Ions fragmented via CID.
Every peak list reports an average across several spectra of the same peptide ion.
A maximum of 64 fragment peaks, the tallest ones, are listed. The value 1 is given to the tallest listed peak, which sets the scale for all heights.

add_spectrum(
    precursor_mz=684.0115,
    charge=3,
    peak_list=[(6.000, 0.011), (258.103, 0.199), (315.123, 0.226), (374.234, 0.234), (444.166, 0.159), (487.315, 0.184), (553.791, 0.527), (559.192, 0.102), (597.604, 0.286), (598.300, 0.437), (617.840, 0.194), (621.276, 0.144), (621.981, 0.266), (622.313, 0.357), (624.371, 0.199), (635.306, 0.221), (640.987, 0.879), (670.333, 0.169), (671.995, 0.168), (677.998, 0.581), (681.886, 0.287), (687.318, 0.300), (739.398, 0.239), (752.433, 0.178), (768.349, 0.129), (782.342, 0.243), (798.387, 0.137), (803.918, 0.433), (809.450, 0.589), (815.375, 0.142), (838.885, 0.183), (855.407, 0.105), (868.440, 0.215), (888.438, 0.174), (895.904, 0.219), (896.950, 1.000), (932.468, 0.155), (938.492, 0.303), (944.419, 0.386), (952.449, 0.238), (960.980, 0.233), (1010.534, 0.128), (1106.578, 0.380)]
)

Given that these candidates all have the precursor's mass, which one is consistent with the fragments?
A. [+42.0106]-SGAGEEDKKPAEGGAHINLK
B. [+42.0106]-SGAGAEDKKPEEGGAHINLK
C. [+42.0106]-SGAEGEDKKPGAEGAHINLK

Answer: A ([+42.0106]-SGAGEEDKKPAEGGAHINLK). For the b and y ions, the match counts are 25 for A, 17 for B and 20 for C.

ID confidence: 99%
Peak identities: b3 at 258.103 | b4 at 315.123 | y3 at 374.234 | b5 at 444.166 | y4 at 487.315 | y11(2+) at 553.791 | y17(3+) at 598.300 | y12(2+) at 617.840 | b12(2+) at 621.276 | y18(3+) at 621.981 | y18(3+) isotope at 622.313 | y5 at 624.371 | y19(3+) at 640.987 | precursor-H2O(3+) at 677.998 | y13(2+) at 681.886 | y14(2+) at 739.398 | y7 at 752.433 | b16(2+) at 782.342 | y15(2+) at 803.918 | y8 at 809.450 | b17(2+) at 838.885 | y16(2+) at 868.440 | y17-NH3(2+) at 888.438 | b18(2+) at 895.904 | y17(2+) at 896.950 | y18(2+) at 932.468 | y9 at 938.492 | b9 at 944.419 | b19(2+) at 952.449 | y19(2+) at 960.980 | y11 at 1106.578